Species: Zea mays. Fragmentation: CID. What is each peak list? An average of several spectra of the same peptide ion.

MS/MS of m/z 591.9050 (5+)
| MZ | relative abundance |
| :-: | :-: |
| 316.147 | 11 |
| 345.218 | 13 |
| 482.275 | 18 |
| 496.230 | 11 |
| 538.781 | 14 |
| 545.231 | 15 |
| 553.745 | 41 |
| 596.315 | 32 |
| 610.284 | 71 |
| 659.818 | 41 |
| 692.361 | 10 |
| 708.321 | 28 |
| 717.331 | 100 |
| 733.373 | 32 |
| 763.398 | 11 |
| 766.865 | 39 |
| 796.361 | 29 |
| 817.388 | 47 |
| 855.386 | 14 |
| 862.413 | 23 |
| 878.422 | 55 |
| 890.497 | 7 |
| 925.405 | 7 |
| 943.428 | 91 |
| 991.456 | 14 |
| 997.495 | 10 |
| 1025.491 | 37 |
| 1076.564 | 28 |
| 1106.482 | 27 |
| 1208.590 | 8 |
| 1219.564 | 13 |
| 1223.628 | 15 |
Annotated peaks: 345.218 -> y3+ +GLR, 482.275 -> y4+ +H, 596.315 -> y5+ +N, 733.373 -> y6+ +H, 862.413 -> y7+ +E, 991.456 -> y8+ +E, 496.230 -> y8++, 1106.482 -> y9+ +D, 553.745 -> y9++, 1219.564 -> y10+ +L, 610.284 -> y10++, 659.818 -> y11++ +V, 717.331 -> y12++ +D, 766.865 -> y13++ +V, 817.388 -> y14++ +T, 890.497 -> b9+, 1076.564 -> b11+ +AD, 538.781 -> b11++, 1223.628 -> b12+ +F, 545.231 -> y9-NH3++, 708.321 -> y12-H2O++, 316.147 -> int TVD
Peptide call: VVGILEAHAADFVTVDVLDEEHNHGLR (almost certain)
Elemental formula: C130H203N37O42; Theoretical neutral mass: 2954.4886 Da; Share of listed intensity explained: 70%; Backbone bonds with an ion: 15 of 26; Stretches of unproven order: V1-A9, A10-D11, G25-R27